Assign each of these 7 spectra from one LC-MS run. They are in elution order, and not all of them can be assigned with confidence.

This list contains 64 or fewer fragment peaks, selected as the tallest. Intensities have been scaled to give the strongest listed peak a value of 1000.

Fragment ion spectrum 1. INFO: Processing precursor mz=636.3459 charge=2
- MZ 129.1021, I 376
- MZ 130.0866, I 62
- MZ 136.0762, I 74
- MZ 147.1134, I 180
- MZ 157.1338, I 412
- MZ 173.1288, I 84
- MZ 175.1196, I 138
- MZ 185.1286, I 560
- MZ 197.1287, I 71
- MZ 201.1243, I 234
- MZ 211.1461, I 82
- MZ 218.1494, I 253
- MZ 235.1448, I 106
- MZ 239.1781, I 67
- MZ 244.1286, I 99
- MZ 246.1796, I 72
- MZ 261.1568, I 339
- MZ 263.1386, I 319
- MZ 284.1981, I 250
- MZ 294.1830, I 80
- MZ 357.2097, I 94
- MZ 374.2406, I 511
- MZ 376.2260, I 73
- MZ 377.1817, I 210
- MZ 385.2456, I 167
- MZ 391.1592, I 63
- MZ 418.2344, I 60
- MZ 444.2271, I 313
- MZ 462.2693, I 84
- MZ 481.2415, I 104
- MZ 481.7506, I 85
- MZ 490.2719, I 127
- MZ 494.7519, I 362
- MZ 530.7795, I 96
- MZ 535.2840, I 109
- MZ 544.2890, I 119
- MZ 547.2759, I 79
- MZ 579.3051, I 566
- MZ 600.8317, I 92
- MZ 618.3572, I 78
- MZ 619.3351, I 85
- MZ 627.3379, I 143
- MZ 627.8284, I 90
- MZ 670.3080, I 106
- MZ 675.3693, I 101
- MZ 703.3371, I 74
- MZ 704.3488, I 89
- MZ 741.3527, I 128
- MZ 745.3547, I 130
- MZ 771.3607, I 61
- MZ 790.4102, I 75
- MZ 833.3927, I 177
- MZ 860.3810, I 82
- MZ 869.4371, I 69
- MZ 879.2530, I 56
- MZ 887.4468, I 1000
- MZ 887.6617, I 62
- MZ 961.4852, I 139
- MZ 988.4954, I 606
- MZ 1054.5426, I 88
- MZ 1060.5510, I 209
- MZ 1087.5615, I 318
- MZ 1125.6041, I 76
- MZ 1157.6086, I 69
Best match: not identified
Measured neutral mass: 1270.677 Da

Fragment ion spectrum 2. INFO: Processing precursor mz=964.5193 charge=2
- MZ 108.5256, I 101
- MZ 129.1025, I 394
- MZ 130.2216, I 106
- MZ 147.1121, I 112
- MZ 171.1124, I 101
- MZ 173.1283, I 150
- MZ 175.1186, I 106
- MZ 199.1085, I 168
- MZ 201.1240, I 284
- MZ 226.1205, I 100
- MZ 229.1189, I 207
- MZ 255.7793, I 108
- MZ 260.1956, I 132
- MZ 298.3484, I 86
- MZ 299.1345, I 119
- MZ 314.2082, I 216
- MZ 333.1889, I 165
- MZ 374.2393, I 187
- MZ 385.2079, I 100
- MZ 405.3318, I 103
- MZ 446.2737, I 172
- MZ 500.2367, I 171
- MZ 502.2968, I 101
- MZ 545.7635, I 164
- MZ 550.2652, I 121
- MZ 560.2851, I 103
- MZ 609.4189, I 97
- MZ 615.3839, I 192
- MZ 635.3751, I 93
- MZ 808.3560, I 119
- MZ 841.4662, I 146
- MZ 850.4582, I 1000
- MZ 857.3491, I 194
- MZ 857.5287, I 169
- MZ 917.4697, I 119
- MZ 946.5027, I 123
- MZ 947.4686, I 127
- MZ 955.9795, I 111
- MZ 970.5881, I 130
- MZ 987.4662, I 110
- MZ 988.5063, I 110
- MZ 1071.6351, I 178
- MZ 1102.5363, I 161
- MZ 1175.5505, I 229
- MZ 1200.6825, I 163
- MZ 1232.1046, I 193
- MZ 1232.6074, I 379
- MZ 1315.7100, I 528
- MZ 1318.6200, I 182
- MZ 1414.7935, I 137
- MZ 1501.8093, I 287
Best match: not identified
Measured neutral mass: 1927.024 Da

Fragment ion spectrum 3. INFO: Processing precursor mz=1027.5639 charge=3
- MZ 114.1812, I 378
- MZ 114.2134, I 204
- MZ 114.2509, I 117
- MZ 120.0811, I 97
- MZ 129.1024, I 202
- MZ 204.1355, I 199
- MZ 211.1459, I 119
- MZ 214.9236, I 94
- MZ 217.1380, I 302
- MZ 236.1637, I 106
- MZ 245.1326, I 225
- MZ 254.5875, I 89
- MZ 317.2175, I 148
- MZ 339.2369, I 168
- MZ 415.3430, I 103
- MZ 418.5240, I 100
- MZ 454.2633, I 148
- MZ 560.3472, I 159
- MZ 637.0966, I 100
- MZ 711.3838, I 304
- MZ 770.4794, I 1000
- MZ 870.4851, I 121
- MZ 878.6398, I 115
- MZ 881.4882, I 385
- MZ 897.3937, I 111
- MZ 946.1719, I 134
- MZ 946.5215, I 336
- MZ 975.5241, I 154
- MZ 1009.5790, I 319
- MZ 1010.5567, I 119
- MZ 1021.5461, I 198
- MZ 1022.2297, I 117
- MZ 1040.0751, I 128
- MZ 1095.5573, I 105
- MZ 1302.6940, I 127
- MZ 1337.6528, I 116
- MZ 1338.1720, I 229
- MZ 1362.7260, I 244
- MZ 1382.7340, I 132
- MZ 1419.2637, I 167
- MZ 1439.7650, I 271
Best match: unassigned
Measured neutral mass: 3079.670 Da

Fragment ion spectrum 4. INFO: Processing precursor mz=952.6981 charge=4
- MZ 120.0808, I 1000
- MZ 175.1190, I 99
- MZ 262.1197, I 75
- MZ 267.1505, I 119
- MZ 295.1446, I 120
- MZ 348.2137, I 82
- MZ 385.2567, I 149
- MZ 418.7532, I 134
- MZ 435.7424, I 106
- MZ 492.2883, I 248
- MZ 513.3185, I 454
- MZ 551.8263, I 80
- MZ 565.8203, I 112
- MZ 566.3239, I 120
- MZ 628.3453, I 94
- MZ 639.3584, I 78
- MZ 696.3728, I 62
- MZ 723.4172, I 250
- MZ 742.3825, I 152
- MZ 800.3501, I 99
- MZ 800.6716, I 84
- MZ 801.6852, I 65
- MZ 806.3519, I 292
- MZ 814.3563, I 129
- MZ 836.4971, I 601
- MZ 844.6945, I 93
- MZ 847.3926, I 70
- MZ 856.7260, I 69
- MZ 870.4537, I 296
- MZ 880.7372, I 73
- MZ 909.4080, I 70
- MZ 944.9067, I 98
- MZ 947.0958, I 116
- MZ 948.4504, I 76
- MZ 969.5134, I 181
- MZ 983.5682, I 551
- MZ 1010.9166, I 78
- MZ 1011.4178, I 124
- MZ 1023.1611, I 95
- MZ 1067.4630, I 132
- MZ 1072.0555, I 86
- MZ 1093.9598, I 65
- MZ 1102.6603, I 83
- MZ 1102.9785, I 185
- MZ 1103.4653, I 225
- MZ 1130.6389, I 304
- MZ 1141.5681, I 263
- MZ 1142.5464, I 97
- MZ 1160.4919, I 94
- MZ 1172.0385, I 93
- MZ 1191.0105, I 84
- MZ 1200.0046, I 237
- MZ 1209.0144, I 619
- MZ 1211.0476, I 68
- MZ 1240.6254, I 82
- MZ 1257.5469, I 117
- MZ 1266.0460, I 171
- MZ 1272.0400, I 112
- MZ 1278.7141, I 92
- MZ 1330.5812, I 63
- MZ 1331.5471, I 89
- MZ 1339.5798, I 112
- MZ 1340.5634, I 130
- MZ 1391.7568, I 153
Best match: no reliable match
Measured neutral mass: 3806.763 Da

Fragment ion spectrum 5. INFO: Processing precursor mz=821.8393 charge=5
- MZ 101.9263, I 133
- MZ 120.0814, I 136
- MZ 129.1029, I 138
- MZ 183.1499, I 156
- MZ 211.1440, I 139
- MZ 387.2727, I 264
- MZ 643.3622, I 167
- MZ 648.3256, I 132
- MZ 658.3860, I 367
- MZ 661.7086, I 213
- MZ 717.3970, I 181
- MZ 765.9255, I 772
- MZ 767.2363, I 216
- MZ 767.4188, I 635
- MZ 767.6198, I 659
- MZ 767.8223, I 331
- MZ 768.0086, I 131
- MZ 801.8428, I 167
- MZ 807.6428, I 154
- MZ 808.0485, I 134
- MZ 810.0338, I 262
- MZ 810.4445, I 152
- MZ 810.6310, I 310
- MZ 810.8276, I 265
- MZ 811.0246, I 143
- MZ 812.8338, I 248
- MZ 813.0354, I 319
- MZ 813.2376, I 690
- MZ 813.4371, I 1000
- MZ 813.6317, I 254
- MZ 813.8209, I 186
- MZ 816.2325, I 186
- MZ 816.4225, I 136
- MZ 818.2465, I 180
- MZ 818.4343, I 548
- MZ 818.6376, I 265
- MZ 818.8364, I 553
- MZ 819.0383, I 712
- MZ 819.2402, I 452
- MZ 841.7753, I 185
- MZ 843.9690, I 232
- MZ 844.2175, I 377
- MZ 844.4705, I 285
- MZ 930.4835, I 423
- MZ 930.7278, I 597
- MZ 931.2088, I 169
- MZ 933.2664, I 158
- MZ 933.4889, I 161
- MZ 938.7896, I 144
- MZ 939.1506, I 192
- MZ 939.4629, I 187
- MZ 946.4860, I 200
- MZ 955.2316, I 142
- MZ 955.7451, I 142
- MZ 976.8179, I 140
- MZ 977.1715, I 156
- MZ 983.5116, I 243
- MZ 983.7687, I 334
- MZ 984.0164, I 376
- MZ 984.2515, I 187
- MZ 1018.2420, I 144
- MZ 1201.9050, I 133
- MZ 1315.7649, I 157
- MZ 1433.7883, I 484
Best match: no confident match
Measured neutral mass: 4104.160 Da

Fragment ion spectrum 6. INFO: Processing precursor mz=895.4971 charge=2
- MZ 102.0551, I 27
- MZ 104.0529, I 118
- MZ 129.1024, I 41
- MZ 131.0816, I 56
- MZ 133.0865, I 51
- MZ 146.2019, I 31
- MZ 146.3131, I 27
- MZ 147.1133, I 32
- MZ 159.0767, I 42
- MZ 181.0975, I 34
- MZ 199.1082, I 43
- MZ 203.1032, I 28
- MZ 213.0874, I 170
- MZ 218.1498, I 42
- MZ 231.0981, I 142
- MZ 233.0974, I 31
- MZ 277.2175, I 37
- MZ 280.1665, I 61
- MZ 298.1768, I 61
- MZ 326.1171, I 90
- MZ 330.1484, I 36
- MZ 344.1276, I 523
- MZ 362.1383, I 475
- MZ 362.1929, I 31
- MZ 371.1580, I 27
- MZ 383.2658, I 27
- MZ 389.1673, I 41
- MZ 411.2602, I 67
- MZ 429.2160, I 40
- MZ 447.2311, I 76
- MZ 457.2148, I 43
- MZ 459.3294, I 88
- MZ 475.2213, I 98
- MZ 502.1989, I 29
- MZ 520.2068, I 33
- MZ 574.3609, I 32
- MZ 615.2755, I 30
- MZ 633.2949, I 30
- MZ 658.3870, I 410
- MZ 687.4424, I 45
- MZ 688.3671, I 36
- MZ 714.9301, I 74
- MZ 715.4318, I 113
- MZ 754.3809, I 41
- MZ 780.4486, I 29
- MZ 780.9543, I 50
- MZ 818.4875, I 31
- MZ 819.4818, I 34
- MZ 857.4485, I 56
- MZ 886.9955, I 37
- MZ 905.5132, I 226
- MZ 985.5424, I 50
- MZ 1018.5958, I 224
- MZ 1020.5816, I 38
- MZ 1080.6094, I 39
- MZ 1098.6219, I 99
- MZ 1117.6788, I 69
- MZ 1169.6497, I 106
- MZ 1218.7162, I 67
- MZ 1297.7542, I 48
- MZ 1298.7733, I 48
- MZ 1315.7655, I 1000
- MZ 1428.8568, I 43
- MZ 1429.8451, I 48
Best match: TDARVEILRDLFDVK (0.25); alternatively KEGFTKLEASPIIAER with an M+1 precursor (0.20)
Measured neutral mass: 1788.980 Da
Assignments (top candidate): 102.0551 [immonium E], 129.1024 [y1-H2O], 147.1133 [y1], 886.9955 [p-NH3^2+], 1169.6497 [b10]

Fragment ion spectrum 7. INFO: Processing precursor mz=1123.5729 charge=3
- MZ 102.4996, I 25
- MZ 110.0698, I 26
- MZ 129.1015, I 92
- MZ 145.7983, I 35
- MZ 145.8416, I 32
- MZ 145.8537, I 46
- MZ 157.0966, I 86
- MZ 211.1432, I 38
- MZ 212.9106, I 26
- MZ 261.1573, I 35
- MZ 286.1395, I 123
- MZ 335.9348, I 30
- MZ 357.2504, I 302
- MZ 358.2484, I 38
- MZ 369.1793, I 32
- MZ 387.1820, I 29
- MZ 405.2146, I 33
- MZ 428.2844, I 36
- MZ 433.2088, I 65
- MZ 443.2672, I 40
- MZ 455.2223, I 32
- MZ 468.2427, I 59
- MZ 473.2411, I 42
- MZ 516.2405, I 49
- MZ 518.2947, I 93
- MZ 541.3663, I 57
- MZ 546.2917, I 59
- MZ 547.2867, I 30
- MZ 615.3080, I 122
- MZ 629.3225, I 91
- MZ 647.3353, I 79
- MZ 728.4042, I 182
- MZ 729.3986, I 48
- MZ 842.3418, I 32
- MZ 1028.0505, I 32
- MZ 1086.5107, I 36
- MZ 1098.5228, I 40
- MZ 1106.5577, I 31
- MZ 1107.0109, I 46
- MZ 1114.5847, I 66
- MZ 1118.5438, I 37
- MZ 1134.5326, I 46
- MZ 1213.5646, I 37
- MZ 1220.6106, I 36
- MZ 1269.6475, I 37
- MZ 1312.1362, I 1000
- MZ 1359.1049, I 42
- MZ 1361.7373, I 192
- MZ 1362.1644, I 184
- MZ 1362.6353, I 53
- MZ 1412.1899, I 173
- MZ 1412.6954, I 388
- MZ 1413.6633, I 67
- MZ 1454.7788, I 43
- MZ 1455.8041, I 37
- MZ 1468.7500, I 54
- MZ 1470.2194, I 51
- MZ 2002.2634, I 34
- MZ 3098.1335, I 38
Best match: GVEFLTVPSSYYEDVLDRVGEIDEDLAPLK (0.90)
Formula: C152H234N34O52; Monoisotopic mass: 3367.6711 Da; Measured neutral mass: 3367.697 Da
Assignments: 129.1015 [a2], 157.0966 [b2], 211.1432 [int(PL)], 261.1573 [int(FL)], 286.1395 [b3], 357.2504 [y3], 405.2146 [a4], 428.2844 [y4], 433.2088 [b4], 518.2947 [a5], 541.3663 [y5], 546.2917 [b5], 629.3225 [b6-H2O], 647.3353 [b6], 728.4042 [b7-H2O], 1312.1362 [y23^2+], 1412.1899 [y25^2+], 1412.6954 [y25^2+ M+1], 1454.7788 [y13], 1468.7500 [y26^2+]

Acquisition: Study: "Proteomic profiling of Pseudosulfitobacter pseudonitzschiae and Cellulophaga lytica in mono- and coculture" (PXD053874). The study's record names Cellulophaga lytica and Pseudosulfitobacter pseudonitzschiae. Digestion was done with trypsin. Fragmentation: HCD; instrument: Orbitrap Exploris 480.